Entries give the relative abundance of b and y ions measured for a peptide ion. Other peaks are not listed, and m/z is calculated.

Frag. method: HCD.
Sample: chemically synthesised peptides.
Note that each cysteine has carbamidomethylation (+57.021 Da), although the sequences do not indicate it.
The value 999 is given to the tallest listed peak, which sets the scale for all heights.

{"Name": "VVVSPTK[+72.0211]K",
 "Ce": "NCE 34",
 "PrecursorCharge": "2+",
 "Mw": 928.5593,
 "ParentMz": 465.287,
 "m_z": [147.113, 199.144, 273.168, 298.213, 316.684, 347.229, 385.245, 448.277, 545.329, 632.361, 731.430, 830.498],
 "intensity": [25, 838, 185, 44, 35, 409, 13, 171, 999, 709, 930, 140],
 "annotation": ["y1", "b2", "y4^2+", "b3", "y5^2+", "y2", "b4", "y3", "y4", "y5", "y6", "y7"]}

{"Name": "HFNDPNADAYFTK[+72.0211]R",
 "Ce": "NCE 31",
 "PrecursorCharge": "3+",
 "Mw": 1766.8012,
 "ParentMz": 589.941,
 "m_z": [175.119, 285.135, 312.179, 363.154, 375.235, 393.711, 398.672, 399.178, 476.283, 514.204, 611.257, 623.351, 627.809, 685.323, 725.300, 786.414, 796.337, 797.352, 857.452, 911.364, 972.479, 982.401],
 "intensity": [999, 115, 208, 131, 191, 121, 182, 97, 827, 517, 120, 951, 58, 87, 155, 605, 146, 44, 206, 145, 82, 143],
 "annotation": ["y1", "b2", "y4^2+", "b6^2+", "y2", "y5^2+", "b7^2+", "b3", "y3", "b4", "b5", "y4", "y10^2+", "y11^2+", "b6", "y5", "b7", "b13^2+", "y6", "b8", "y7", "b9"]}

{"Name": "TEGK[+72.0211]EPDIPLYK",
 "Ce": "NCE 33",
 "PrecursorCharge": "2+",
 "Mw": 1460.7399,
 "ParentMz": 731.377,
 "m_z": [147.113, 231.098, 310.176, 488.235, 520.313, 617.278, 633.397, 845.477, 974.519, 1231.657],
 "intensity": [999, 612, 244, 232, 889, 241, 209, 704, 477, 271],
 "annotation": ["y1", "b2", "y2", "b4", "y4", "b5", "y5", "y7", "y8", "y10"]}

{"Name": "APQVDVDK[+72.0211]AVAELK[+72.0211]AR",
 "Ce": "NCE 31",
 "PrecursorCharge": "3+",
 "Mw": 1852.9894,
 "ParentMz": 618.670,
 "m_z": [169.097, 175.119, 223.640, 246.156, 280.182, 297.156, 344.703, 380.222, 396.224, 429.756, 446.272, 463.235, 498.753, 511.251, 548.288, 559.356, 565.332, 583.806, 610.320, 648.328, 688.399, 725.346, 759.436, 779.428, 858.504, 925.463, 929.541, 996.500, 1095.568, 1129.658, 1166.605, 1295.648],
 "intensity": [13, 136, 26, 190, 66, 59, 26, 11, 56, 15, 295, 263, 65, 125, 46, 390, 1, 7, 127, 1, 616, 147, 999, 11, 281, 216, 101, 280, 24, 2, 6, 15],
 "annotation": ["b2", "y1", "y3^2+", "y2", "y4^2+", "b3", "y5^2+", "y6^2+", "b4", "y7^2+", "y3", "b8^2+", "b9^2+", "b5", "b10^2+", "y4", "y9^2+", "b11^2+", "b6", "b12^2+", "y5", "b7", "y6", "y13^2+", "y7", "b8", "y8", "b9", "b10", "y9", "b11", "b12"]}

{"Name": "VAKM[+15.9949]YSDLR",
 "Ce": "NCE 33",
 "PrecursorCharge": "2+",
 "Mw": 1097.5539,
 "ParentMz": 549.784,
 "m_z": [171.113, 175.119, 288.203, 464.731, 500.250, 653.325, 800.361, 928.456, 999.493],
 "intensity": [640, 195, 28, 294, 212, 26, 25, 999, 145],
 "annotation": ["b2", "y1", "y2", "y7^2+", "y8^2+", "y5", "y6", "y7", "y8"]}